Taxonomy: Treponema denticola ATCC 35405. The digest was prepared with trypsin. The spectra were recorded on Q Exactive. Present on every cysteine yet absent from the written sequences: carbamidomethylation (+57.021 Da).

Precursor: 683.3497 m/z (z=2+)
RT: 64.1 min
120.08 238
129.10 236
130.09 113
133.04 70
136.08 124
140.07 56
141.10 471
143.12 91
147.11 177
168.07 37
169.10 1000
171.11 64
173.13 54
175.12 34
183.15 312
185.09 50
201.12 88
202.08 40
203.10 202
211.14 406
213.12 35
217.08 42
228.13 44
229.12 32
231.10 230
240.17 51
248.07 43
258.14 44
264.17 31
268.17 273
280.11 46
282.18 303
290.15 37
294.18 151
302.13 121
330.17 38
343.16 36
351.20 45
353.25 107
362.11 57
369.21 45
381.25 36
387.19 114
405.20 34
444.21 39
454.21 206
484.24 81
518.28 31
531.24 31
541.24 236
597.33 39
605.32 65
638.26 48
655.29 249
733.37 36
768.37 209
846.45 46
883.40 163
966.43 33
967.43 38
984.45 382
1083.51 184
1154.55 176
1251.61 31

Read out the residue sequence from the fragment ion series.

Neutral precursor mass: 1364.685 Da, from m/z 683.3497 at charge 2+.

For the y series, read from the C-terminus and start from water plus a proton (19.018):
y1 147.11: +128.09 = K
y3 405.20: +258.09 = a mass that would fit E + E
y4 518.28: +113.08 = L/I
y5 605.32: +87.04 = S
y6 733.37: +128.05 = Q
y7 846.45: +113.08 = L/I
From the final y ion to the whole peptide (MH+): 519.24 = a gap that this step does not resolve

b series from the N-terminal end, starting value H+ (1.007):
b2 231.10: +230.09 = possibly E + T, or M + V (order not shown)
b3 302.13: +71.03 = A

The complement of y 846.45 lies 218.12 from b 302.13: possibly A + F (order not shown)

Putting the steps together: [gap 230.09]A[gap 218.12]LQSL[gap 258.09]K. This is not a full sequence. Each L may be isoleucine.

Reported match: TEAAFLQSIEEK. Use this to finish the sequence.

230.09 Da is TE, whose residues add up to 230.090.
218.12 Da is AF, whose residues add up to 218.106.
258.09 Da is EE, whose residues add up to 258.085.
Peptide mass: 1364.682 Da (calculated).

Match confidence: confident
Peak assignments:
m/z 147.11: y1
m/z 405.20: y3
m/z 518.28: y4
m/z 605.32: y5
m/z 733.37: y6
m/z 846.45: y7
m/z 231.10: b2
m/z 302.13: b3
m/z 129.10: y1-H2O
m/z 130.09: y1-NH3
m/z 258.14: y2-H2O
m/z 387.19: y3-H2O
m/z 203.10: a2
m/z 120.08: imm F
Likely co-fragmented peptide: LPAVTDINSCFK, 2+, precursor 682.85. Ions: b2 211.14, b3 282.18, y2 294.18, b4 381.25, y3 454.21, y4 541.24, b6 597.33, y5 655.29, y6 768.37, y7 883.40, y8 984.45, y9 1083.51, y10 1154.55, y11 1251.61